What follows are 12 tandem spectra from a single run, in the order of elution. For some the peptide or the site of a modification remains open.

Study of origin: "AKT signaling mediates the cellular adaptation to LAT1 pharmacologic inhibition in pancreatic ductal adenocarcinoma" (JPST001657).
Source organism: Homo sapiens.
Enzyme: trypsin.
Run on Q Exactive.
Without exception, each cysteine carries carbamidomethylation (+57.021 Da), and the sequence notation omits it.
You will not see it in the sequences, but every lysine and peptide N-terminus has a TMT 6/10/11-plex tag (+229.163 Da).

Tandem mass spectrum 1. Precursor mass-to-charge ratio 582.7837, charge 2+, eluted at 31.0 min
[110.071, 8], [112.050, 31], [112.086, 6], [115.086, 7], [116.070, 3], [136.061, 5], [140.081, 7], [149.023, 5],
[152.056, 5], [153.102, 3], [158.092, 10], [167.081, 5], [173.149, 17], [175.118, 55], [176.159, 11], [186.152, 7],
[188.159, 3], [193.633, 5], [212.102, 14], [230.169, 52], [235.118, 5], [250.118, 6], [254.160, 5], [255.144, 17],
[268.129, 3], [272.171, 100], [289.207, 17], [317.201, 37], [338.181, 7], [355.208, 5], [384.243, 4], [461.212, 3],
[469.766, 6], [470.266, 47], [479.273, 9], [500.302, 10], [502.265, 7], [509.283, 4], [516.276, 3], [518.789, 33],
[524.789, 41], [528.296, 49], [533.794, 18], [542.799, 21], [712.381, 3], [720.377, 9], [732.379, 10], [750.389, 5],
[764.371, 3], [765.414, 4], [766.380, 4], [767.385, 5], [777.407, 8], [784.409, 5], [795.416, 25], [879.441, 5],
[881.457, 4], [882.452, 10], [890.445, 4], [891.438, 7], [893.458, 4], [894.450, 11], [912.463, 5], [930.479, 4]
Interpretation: SPNPST(ph)PR
Chance of being right: 0.99
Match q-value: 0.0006
Peak annotations:
m/z 112.09: Imm-R-17
m/z 158.09: y1-17
m/z 175.12: y1
m/z 212.10: PN internal
m/z 230.17: tag ion
m/z 254.16: y2-18
m/z 255.14: y2-17
m/z 272.17: y2
m/z 289.21: a1
m/z 317.20: b1
m/z 355.21: y3-98
m/z 500.30: a3
m/z 528.30: b3
m/z 533.79: p-98(2+)
m/z 712.38: b5
m/z 750.39: y7-98
m/z 795.42: b6-98

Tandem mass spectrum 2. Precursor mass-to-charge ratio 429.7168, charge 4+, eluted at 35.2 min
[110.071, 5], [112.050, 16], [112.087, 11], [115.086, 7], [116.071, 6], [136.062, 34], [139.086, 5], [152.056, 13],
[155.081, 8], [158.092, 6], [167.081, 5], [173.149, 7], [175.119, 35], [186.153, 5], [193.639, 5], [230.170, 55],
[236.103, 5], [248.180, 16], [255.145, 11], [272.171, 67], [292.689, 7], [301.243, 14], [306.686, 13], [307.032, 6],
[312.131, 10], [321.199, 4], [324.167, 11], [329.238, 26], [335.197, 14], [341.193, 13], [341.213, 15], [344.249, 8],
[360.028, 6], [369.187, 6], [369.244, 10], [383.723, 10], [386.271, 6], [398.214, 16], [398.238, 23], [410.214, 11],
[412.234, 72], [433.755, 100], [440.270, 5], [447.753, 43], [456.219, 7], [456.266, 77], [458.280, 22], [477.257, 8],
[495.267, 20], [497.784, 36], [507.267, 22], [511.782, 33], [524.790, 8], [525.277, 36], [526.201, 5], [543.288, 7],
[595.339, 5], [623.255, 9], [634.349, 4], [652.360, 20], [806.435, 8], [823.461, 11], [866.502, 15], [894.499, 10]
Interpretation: RPEGPGAQAPSS(ph)PR
Chance of being right: 0.95
Peak annotations:
m/z 112.09: Imm-R-17
m/z 155.08: GP internal
m/z 158.09: y1-17
m/z 175.12: y1
m/z 193.64: b1(2+)
m/z 230.17: tag ion
m/z 255.15: y2-17
m/z 272.17: y2
m/z 306.69: b3(2+)
m/z 312.13: y5(2+)
m/z 335.20: b4(2+)
m/z 341.19: y3-98
m/z 383.72: b5(2+)
m/z 386.27: b1
m/z 412.23: b6(2+)
m/z 447.75: b7(2+)
m/z 511.78: b8(2+)
m/z 525.28: y5-98
m/z 526.20: y4
m/z 595.34: b3-17
m/z 623.26: y5
m/z 652.36: b4-17
m/z 806.44: b6-17
m/z 823.46: b6
m/z 866.50: a7
m/z 894.50: b7

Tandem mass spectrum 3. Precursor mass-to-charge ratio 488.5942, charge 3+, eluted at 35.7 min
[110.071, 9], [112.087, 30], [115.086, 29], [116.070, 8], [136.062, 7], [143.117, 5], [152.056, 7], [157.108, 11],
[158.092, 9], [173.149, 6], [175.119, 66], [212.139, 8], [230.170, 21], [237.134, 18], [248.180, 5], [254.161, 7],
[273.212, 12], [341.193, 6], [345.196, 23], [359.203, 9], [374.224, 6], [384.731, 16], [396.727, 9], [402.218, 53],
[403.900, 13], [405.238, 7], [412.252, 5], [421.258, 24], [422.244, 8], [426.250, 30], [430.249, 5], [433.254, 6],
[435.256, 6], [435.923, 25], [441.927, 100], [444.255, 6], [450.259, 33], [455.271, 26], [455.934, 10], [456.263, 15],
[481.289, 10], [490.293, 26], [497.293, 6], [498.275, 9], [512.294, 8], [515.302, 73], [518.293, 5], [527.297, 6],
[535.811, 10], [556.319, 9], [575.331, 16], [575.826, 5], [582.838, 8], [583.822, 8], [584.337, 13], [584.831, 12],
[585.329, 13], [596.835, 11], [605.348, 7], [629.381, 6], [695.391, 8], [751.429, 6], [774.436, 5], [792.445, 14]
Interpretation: DGLPRTPS(ph)RR
Chance of being right: 0.60
Runners-up: DGLPRT(ph)PSRR - 0.35
Peak annotations, taking the likeliest candidate:
m/z 112.09: Imm-R-17
m/z 157.11: y1-18
m/z 158.09: y1-17
m/z 175.12: y1
m/z 230.17: tag ion
m/z 345.20: b1
m/z 374.22: a2
m/z 384.73: b5(2+)
m/z 402.22: b2
m/z 426.25: b6-18(2+)
m/z 435.26: b6(2+)
m/z 455.93: p-98(3+)
m/z 497.29: b3-18
m/z 515.30: b3
m/z 518.29: b8-98(2+)
m/z 751.43: b5-17

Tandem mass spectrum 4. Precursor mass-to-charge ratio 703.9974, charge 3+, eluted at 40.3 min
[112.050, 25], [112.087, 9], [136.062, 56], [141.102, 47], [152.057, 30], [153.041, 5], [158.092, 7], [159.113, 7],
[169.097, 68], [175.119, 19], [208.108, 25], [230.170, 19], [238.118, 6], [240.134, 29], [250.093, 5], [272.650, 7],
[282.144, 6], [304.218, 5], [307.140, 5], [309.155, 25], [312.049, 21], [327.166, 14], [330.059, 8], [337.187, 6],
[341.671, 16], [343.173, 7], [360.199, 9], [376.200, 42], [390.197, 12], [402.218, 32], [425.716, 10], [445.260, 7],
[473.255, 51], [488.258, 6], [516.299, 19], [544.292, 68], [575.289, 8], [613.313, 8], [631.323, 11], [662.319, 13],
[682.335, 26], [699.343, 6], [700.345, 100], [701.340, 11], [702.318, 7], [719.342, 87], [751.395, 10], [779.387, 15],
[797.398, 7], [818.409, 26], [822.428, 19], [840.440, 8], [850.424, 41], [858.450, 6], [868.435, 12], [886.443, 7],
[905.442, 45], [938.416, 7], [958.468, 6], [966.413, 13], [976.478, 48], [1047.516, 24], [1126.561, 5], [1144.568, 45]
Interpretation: GDAASS(ph)PAPAASVGSSQGGAR
Chance of being right: 0.99
Peak annotations:
m/z 112.09: Imm-R-17
m/z 141.10: PA-28 internal
m/z 158.09: y1-17
m/z 169.10: PA internal
m/z 175.12: y1
m/z 230.17: tag ion
m/z 240.13: APA internal
m/z 327.17: PAAS internal
m/z 337.19: PAPA internal
m/z 343.17: y4-17
m/z 360.20: y4
m/z 402.22: b2
m/z 445.26: a3
m/z 473.26: b3
m/z 488.26: y5
m/z 516.30: a4
m/z 544.29: b4
m/z 575.29: y6
m/z 613.31: b5-18
m/z 631.32: b5
m/z 662.32: y7
m/z 700.35: b6-98
m/z 702.32: y8-17
m/z 719.34: y8
m/z 797.40: b7-98
m/z 818.41: y9
m/z 868.44: b8-98
m/z 905.44: y10
m/z 938.42: a8
m/z 958.47: y11-18
m/z 966.41: b8
m/z 976.48: y11
m/z 1047.52: y12
m/z 1126.56: y13-18
m/z 1144.57: y13

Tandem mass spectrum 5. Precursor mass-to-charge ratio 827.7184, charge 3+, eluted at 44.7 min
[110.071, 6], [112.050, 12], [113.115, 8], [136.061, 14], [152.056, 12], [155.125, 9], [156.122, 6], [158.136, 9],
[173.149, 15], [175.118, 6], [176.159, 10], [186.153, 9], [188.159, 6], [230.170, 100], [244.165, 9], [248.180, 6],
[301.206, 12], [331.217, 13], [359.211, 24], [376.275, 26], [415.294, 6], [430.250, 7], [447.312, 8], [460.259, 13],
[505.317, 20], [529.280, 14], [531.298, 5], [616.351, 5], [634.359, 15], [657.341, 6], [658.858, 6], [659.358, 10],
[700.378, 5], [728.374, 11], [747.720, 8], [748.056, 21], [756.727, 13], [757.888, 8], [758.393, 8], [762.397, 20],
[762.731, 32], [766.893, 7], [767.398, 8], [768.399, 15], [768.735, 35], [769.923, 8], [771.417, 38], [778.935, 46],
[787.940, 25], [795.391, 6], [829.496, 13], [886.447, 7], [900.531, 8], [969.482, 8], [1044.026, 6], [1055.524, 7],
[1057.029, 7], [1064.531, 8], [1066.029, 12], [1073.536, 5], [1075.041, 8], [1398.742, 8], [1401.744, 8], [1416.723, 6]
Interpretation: ETS(ph)VSKEDT(ph)DHEEK
Chance of being right: 0.55
Runners-up: ETSVS(ph)KEDT(ph)DHEEK - 0.35
Peak annotations, taking the likeliest candidate:
m/z 110.07: Imm-H
m/z 230.17: tag ion
m/z 331.22: a1
m/z 359.21: b1
m/z 376.28: y1
m/z 460.26: b2
m/z 505.32: y2
m/z 529.28: b3-98
m/z 616.35: y3-18
m/z 634.36: y3
m/z 658.86: b8-98(2+)
m/z 659.36: b8-98(2+) isotope
m/z 771.42: y4
m/z 886.45: y5
m/z 969.48: y6-98

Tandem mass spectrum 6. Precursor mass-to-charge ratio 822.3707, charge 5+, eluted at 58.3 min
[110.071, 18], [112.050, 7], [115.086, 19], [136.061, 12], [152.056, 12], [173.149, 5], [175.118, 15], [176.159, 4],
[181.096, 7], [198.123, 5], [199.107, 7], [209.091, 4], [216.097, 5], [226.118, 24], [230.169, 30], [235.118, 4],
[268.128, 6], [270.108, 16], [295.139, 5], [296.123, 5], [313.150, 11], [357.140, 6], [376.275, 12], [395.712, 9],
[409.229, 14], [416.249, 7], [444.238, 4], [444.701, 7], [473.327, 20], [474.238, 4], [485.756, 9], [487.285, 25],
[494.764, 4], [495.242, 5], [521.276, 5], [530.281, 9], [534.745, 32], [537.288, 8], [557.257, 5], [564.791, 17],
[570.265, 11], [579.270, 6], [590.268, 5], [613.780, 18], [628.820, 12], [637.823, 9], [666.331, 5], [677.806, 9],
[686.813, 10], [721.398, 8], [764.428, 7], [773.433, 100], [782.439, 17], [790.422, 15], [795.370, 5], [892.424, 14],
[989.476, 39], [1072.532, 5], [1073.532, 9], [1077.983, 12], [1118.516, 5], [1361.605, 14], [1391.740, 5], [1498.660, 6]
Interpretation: WAPHS(ph)PTASQPQSPGDPTSLEEHGGEEPPEEQPHR
Chance of being right: 0.99
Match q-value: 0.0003
Peak annotations:
m/z 110.07: Imm-H
m/z 175.12: y1
m/z 181.10: PT-18 internal
m/z 198.12: QP-28 internal
m/z 199.11: PT internal
m/z 216.10: SQ internal
m/z 226.12: QP internal
m/z 230.17: tag ion
m/z 235.12: PH internal
m/z 270.11: PGD internal
m/z 295.14: SQP-18 internal
m/z 313.15: SQP internal
m/z 357.14: SPGD internal
m/z 395.71: b5-98(2+)
m/z 409.23: y3
m/z 416.25: b1
m/z 444.24: b6-98(2+)
m/z 444.70: b5(2+)
m/z 487.29: b2
m/z 494.76: b7-98(2+)
m/z 495.24: y8(2+)
m/z 530.28: b8-98(2+)
m/z 534.75: b7-18(2+)
m/z 537.29: y4
m/z 570.27: b8-18(2+)
m/z 579.27: b8(2+)
m/z 613.78: b9-18(2+)
m/z 637.82: b10-98(2+)
m/z 666.33: y5
m/z 677.81: b10-18(2+)
m/z 686.81: b10(2+)
m/z 721.40: b4
m/z 790.42: b5-98
m/z 795.37: y6
m/z 892.42: y7
m/z 989.48: y8
m/z 1077.98: y19(2+)
m/z 1118.52: y9
m/z 1361.61: y12
m/z 1498.66: y13

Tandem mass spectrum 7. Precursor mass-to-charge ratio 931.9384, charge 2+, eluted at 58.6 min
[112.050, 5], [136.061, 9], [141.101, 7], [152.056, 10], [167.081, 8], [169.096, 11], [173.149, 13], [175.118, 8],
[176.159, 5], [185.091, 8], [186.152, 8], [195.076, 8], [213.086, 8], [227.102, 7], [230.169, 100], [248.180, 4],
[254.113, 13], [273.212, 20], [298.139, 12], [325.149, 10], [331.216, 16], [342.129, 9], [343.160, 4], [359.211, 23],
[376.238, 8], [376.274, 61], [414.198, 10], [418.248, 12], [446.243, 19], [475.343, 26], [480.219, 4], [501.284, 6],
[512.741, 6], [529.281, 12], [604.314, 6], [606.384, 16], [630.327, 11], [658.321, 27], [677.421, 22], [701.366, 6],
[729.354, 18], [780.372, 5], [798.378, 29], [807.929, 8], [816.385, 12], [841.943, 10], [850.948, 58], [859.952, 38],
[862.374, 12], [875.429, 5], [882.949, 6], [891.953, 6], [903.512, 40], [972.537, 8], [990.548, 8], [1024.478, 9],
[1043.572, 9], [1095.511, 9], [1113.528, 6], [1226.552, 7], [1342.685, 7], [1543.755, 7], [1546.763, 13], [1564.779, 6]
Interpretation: ESM(ox)EAS(ph)PEAMVK
Chance of being right: 0.99
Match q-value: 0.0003
Peak annotations:
m/z 230.17: tag ion
m/z 298.14: PEA internal
m/z 331.22: a1
m/z 359.21: b1
m/z 376.27: y1
m/z 418.25: a2
m/z 446.24: b2
m/z 475.34: y2
m/z 529.28: b3-64
m/z 606.38: y3
m/z 658.32: b4-64
m/z 677.42: y4
m/z 729.35: b5-64
m/z 862.37: b6-98
m/z 882.95: p-98(2+)
m/z 903.51: y6
m/z 972.54: y7-98
m/z 1043.57: y8-98

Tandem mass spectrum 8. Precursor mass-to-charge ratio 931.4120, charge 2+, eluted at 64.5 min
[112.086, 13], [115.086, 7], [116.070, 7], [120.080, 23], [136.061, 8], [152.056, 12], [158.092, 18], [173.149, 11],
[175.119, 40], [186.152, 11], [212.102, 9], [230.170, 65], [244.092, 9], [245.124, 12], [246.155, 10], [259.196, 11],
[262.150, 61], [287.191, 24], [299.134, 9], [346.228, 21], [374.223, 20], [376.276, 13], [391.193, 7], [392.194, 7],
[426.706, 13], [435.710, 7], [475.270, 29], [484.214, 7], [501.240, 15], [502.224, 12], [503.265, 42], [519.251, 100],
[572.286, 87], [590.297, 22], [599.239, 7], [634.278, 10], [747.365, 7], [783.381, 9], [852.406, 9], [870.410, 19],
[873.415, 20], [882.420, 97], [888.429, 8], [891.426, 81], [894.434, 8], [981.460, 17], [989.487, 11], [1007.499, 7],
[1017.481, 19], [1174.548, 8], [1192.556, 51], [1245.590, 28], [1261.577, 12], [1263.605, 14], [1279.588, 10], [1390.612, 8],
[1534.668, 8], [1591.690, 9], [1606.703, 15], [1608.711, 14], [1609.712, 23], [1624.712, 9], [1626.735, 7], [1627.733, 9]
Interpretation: GSES(ph)PNSFLDQESR
Chance of being right: 0.99
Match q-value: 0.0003
Peak annotations:
m/z 112.09: Imm-R-17
m/z 120.08: Imm-F
m/z 158.09: y1-17
m/z 175.12: y1
m/z 212.10: PN internal
m/z 230.17: tag ion
m/z 244.09: DQ internal
m/z 245.12: y2-17
m/z 259.20: a1
m/z 262.15: y2
m/z 287.19: b1
m/z 299.13: PNS internal
m/z 346.23: a2
m/z 374.22: b2
m/z 391.19: y3
m/z 475.27: a3
m/z 501.24: y4-18
m/z 502.22: y4-17
m/z 503.27: b3
m/z 519.25: y4
m/z 572.29: b4-98
m/z 634.28: y5
m/z 747.37: y6
m/z 783.38: b6-98
m/z 870.41: b7-98
m/z 882.42: p-98(2+)
m/z 894.43: y7
m/z 981.46: y8
m/z 1017.48: b8-98
m/z 1174.55: y10-18
m/z 1192.56: y10
m/z 1245.59: b10-98
m/z 1261.58: y11-98
m/z 1390.61: y12-98

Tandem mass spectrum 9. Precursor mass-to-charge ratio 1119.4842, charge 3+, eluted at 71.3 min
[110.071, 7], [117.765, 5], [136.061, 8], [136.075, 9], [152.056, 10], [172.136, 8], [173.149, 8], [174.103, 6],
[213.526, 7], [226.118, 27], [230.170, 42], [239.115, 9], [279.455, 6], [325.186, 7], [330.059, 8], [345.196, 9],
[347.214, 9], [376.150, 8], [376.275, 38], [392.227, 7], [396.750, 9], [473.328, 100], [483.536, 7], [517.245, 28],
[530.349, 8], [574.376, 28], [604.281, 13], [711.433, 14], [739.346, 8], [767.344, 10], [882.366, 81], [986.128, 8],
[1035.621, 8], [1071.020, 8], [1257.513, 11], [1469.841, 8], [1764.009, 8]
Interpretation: DGDSYDPYDFS(ph)DTEEEM(ox)PQVHTPK
Chance of being right: 0.55
Runners-up: DGDSYDPYDFSDT(ph)EEEM(ox)PQVHTPK - 0.35
Peak annotations, taking the likeliest candidate:
m/z 110.07: Imm-H
m/z 136.08: Imm-Y
m/z 226.12: PQ internal
m/z 230.17: tag ion
m/z 239.12: HT internal
m/z 325.19: PQV internal
m/z 345.20: b1
m/z 347.21: y4-18(2+)
m/z 376.15: YDP internal
m/z 376.28: y1
m/z 396.75: y5-18(2+)
m/z 473.33: y2
m/z 517.25: b3
m/z 574.38: y3
m/z 604.28: b4
m/z 711.43: y4
m/z 739.35: a5
m/z 767.34: b5
m/z 882.37: b6
m/z 1035.62: y7
m/z 1257.51: b9

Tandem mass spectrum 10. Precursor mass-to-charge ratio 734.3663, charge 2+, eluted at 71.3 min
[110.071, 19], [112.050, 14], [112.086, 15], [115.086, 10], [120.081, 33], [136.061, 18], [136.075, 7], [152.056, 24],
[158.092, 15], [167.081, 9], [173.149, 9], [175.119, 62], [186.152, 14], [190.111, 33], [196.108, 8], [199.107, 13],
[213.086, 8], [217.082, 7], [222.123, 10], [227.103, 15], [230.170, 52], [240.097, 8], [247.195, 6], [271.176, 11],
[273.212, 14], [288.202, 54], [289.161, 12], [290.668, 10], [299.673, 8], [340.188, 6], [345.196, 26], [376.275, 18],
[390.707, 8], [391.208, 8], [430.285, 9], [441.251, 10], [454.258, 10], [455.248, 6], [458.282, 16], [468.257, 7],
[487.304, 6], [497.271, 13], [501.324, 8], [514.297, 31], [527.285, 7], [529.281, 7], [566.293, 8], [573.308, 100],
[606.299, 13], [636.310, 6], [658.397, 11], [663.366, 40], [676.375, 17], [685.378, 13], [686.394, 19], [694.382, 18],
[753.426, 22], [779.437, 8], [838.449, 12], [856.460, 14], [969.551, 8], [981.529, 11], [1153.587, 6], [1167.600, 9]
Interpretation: DLDITS(ph)PELR
Chance of being right: 0.85
Runners-up: DLDIT(ph)SPELR - 0.10
Peak annotations, taking the likeliest candidate:
m/z 112.09: Imm-R-17
m/z 158.09: y1-17
m/z 175.12: y1
m/z 230.17: tag ion
m/z 271.18: y2-17
m/z 288.20: y2
m/z 340.19: PEL internal
m/z 345.20: b1
m/z 430.29: a2
m/z 458.28: b2
m/z 497.27: y4-17
m/z 514.30: y4
m/z 573.31: b3
m/z 658.40: a4
m/z 685.38: p-98(2+)
m/z 686.39: b4
m/z 856.46: b6-98

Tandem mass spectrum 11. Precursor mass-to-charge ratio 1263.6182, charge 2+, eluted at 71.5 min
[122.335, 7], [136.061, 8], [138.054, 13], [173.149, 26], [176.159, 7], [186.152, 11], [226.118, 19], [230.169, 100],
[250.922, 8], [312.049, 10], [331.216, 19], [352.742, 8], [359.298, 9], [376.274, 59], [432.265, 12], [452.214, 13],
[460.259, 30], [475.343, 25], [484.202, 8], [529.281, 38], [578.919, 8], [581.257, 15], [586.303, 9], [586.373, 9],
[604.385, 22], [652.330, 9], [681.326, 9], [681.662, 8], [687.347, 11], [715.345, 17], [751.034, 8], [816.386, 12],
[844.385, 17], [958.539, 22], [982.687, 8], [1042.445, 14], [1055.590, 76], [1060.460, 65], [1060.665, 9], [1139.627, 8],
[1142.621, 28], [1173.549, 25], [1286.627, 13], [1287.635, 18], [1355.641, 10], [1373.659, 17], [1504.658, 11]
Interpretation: TES(ph)GEETDLISPPQEEVK
Chance of being right: 0.99
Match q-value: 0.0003
Peak annotations:
m/z 226.12: PQ internal
m/z 230.17: tag ion
m/z 331.22: b1
m/z 376.27: y1
m/z 432.27: a2
m/z 452.21: PPQE internal
m/z 460.26: b2
m/z 475.34: y2
m/z 484.20: PQEE internal
m/z 529.28: b3-98
m/z 581.26: PPQEE internal
m/z 586.30: b4-98
m/z 586.37: y3-18
m/z 604.39: y3
m/z 715.35: b5-98
m/z 844.39: b6-98
m/z 958.54: y6
m/z 1055.59: y7
m/z 1060.46: b8-98
m/z 1142.62: y8
m/z 1173.55: b9-98
m/z 1286.63: b10-98
m/z 1287.64: b10-98 isotope
m/z 1373.66: b11-98

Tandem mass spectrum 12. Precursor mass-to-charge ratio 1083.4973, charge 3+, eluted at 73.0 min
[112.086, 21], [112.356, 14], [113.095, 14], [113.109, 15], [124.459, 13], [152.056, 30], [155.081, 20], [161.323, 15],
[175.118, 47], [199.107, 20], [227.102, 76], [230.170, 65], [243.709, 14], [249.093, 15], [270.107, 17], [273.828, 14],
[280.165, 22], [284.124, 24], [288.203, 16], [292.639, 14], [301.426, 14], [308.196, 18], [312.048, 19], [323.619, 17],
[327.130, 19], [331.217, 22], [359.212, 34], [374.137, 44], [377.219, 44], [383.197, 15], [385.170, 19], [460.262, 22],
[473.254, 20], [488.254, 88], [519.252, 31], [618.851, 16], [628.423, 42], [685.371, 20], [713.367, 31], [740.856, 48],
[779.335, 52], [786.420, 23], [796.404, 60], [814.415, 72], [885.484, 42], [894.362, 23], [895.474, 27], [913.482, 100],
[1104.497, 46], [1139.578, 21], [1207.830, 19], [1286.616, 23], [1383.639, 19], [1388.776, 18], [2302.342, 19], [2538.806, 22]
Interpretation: EEPQTVPEM(ox)PGETPPLS(ph)PIDMESQER
Chance of being right: 0.90
Peak annotations:
m/z 112.09: Imm-R-17
m/z 155.08: PG internal
m/z 175.12: y1
m/z 199.11: TP internal
m/z 227.10: EP internal
m/z 230.17: tag ion
m/z 284.12: PGE internal
m/z 308.20: PPL internal
m/z 331.22: a1
m/z 359.21: b1
m/z 374.14: PEM(ox) internal
m/z 385.17: PGET internal
m/z 460.26: a2
m/z 488.25: b2
m/z 519.25: y4
m/z 685.37: a4
m/z 713.37: b4
m/z 740.86: y13-98(2+)
m/z 779.34: y6
m/z 786.42: a5
m/z 796.40: b5-18
m/z 814.42: b5
m/z 885.48: a6
m/z 894.36: y7
m/z 895.47: b6-18
m/z 913.48: b6
m/z 1104.50: y9
m/z 1139.58: b8
m/z 1286.62: b9